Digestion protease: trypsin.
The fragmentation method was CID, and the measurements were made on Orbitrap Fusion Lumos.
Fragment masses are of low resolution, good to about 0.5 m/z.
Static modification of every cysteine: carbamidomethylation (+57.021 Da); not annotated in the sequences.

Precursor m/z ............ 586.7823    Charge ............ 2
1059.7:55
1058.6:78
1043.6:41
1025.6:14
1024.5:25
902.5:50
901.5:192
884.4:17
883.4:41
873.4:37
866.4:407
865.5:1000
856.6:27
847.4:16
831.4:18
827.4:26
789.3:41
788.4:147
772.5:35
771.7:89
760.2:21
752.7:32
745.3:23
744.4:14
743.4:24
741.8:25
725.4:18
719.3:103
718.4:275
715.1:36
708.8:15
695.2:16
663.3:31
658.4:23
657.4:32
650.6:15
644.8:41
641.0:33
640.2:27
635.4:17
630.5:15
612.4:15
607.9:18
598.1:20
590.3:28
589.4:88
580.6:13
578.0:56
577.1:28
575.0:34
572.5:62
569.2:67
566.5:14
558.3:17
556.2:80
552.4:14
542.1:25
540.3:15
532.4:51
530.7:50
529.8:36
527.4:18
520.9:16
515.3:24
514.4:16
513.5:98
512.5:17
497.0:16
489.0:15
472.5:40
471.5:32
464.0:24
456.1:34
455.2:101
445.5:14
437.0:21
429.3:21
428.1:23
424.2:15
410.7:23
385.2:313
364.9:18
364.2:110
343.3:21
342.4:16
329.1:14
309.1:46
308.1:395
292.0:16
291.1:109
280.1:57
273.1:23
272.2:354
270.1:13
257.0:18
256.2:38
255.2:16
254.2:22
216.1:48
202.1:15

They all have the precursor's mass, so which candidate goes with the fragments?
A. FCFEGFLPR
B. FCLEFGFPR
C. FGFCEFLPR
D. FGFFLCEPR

Final answer: A, FCFEGFLPR. The b and y ions that match come to 13 for A, 7 for B, 9 for C and 6 for D.

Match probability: 0.99
What each peak is:
865.5 y7
866.4 y7 13C
308.1 b2
272.2 y2
385.2 y3
718.4 y6
901.5 b7
788.4 b6
291.1 b2-NH3
719.3 y6 13C
455.2 b3
513.5 y8^2
589.4 y5
280.1 a2
532.4 y4
902.5 b7 13C
789.3 b6 13C
883.4 b7-H2O
873.4 a7
456.1 b3 13C
590.3 y5 13C
515.3 y4-NH3
254.2 y2-H2O
884.4 b7-H2O 13C